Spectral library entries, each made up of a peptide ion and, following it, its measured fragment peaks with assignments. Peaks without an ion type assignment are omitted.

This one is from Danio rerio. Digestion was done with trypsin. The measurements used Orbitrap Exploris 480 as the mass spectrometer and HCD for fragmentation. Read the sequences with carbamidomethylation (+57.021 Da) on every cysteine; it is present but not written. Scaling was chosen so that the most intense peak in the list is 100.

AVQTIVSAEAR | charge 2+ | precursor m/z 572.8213
143.118 : 52 a2
158.093 : 9 y1-NH3
171.113 : 35 b2
175.119 : 37 y1
246.156 : 19 y2
299.172 : 18 b3
308.160 : 10 y6-NH3++
343.198 : 26 internal-QTI
382.210 : 25 b4-H2O
400.220 : 18 b4
478.757 : 20 y9-H2O++
515.262 : 9 y5-H2O
533.268 : 56 y5
632.338 : 100 y6
745.415 : 40 y7
846.470 : 56 y8
Chance of being right: 99%

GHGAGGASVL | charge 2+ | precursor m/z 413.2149
110.071 : 41 Imm-H
132.102 : 84 y1
195.089 : 23 b2
231.172 : 11 y2
252.110 : 26 b3
257.127 : 6 internal-AGGA
289.129 : 5 b8-H2O++
323.146 : 13 b4
380.166 : 5 b5
437.193 : 12 b6
480.232 : 7 a7
490.215 : 6 b7-H2O
508.225 : 31 b7
567.265 : 15 a8
577.248 : 100 b8-H2O
595.260 : 75 b8
676.321 : 24 b9-H2O
694.333 : 19 b9
Chance of being right: 99%